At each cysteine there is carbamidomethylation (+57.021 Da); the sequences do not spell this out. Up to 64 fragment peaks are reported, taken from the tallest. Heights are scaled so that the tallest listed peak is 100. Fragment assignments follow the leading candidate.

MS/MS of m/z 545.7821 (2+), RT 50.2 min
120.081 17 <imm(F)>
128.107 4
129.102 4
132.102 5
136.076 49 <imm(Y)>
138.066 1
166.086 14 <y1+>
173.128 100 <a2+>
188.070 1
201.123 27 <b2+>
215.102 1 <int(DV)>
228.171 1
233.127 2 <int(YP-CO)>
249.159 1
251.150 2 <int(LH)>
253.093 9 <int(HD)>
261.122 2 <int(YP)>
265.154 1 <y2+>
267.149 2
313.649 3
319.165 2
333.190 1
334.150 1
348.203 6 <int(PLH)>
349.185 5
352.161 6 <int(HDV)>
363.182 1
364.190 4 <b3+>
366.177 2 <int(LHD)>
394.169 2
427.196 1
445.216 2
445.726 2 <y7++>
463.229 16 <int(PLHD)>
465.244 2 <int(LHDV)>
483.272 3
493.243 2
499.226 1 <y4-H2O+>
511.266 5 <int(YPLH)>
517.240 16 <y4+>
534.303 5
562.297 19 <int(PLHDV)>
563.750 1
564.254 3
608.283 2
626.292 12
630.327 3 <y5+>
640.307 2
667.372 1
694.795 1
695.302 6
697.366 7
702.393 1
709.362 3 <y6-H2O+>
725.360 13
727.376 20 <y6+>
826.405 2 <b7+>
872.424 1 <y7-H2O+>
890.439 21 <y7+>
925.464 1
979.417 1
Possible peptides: {"SIYPLHDVF": 0.99}
Mods: none
Precursor mass error: +0.1 ppm
Share of listed intensity explained: 78%
Bonds covered: 6 of 8
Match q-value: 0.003
Taxon: Homo sapiens
Observed mass: 1089.550 Da
Specificity: one end was not made by the enzyme
Stretches of unproven order: S1-I2, H6-D7

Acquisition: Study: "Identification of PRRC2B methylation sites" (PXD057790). The biological source of the sample is Homo sapiens. Enzymatic digestion was performed using chymotrypsin. Spectra were recorded on Q Exactive using HCD fragmentation.